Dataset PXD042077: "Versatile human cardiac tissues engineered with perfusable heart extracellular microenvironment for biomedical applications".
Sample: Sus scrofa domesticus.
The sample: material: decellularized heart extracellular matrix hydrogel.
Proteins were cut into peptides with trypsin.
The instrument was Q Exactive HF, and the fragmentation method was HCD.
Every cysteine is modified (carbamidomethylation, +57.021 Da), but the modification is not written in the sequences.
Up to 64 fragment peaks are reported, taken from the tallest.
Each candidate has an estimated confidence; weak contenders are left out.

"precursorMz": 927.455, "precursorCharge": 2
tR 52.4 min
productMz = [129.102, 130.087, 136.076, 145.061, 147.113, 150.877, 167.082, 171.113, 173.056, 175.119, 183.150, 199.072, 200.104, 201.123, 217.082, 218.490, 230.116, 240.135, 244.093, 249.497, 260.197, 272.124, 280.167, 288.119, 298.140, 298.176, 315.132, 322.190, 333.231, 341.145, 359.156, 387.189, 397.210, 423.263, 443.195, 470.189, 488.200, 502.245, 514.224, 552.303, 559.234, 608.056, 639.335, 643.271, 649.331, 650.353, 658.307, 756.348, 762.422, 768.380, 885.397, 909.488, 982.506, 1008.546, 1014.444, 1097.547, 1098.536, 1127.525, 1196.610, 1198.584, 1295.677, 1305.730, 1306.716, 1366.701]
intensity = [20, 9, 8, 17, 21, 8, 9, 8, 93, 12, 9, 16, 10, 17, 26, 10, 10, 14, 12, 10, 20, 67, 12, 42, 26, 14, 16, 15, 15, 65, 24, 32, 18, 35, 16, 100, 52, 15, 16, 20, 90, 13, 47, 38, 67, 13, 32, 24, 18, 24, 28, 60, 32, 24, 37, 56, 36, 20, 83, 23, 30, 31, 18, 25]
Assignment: (carb)-EVSEAVVDTLESEYLK, 90%
Modifications: carbamylation on the N-terminus
Chemical formula: C80H128N18O32
Share of listed intensity explained: 60%
Cleavages seen: 14 of 15
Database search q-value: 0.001
Residues whose order the peaks leave open: T9-L10
Identified fragments: 129.102 [y_1-H2O] | 130.087 [y_1-NH3] | 136.076 [immonium Y] | 145.061 [a_1] | 147.113 [y_1] | 171.113 [internal-AV] | 173.056 [b_1] | 199.072 [internal-SE-H2O] | 217.082 [internal-SE] | 260.197 [y_2] | 272.124 [b_2] | 288.119 [internal-SEA] | 341.145 [b_3-H2O] | 359.156 [b_3] | 387.189 [internal-VSEA] | 423.263 [y_3] | 470.189 [b_4-H2O] | 488.200 [b_4] | 552.303 [y_4] | 559.234 [b_5] | 639.335 [y_5] | 658.307 [b_6] | 768.380 [y_6] | 982.506 [y_8] | 1097.547 [y_9] | 1196.610 [y_10] | 1295.677 [y_11] | 1366.701 [y_12]